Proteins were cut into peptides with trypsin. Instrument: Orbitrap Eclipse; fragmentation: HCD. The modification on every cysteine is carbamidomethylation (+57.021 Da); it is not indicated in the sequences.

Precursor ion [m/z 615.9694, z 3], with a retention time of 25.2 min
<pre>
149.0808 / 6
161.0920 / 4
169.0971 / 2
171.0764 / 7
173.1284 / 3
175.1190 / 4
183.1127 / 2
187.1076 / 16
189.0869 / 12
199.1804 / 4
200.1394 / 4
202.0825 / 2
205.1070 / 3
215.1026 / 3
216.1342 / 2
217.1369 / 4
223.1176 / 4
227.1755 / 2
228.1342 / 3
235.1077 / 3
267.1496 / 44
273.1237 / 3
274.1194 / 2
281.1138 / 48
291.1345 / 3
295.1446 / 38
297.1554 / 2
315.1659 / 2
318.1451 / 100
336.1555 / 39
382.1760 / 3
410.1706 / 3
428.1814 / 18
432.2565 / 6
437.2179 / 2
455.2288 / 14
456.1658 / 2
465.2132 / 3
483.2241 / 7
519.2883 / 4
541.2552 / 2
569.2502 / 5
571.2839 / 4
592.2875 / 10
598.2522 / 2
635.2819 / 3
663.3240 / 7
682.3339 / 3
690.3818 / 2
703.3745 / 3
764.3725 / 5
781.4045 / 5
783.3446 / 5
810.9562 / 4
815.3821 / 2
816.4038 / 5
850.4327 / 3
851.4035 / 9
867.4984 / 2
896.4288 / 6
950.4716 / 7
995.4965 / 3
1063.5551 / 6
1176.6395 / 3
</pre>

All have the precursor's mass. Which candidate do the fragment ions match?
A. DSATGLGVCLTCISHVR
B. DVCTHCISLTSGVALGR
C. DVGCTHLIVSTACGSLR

C

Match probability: 99%
Labelled peaks: y1 (175.1190), y4 (432.2565), y5 (592.2875), y6 (663.3240), y7 (764.3725), y8 (851.4035), y9 (950.4716), y10 (1063.5551), y11 (1176.6395), y15++ (816.4038), b2 (215.1026), b7 (783.3446), b8 (896.4288), b9 (995.4965), a2 (187.1076)